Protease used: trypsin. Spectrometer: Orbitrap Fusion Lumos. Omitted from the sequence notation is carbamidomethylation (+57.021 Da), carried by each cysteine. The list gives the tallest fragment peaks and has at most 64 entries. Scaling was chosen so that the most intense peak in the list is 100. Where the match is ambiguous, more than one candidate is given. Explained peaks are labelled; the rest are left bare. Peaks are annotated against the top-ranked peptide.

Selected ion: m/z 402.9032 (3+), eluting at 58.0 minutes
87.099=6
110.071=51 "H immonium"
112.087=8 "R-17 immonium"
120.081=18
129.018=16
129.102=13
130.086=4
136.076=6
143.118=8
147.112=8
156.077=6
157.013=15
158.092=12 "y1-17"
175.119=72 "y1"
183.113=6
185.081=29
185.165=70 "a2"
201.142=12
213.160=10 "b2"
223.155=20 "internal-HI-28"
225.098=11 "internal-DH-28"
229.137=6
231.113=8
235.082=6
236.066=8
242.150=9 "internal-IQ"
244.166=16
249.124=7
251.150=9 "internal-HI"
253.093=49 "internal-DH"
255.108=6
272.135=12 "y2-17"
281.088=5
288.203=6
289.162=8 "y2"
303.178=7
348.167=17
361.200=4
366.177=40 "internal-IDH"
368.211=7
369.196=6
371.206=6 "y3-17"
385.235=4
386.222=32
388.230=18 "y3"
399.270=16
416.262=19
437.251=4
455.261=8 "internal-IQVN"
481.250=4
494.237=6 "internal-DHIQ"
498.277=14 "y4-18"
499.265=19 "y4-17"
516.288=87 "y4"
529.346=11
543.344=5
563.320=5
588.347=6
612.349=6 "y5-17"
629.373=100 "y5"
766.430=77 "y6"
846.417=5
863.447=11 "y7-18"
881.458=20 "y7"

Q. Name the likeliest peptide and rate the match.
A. LVIDHIQVNR
Est. probability: 0.99

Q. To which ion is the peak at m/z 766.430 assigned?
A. That peak, m/z 766.430, is y6: the last 6 residues (HIQVNR), charge 1+.

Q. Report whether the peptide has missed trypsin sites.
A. No missed sites.

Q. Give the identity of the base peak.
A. Peak at m/z 629.373, assigned y5: the last 5 residues (IQVNR), charge 1+.

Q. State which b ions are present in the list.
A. b2.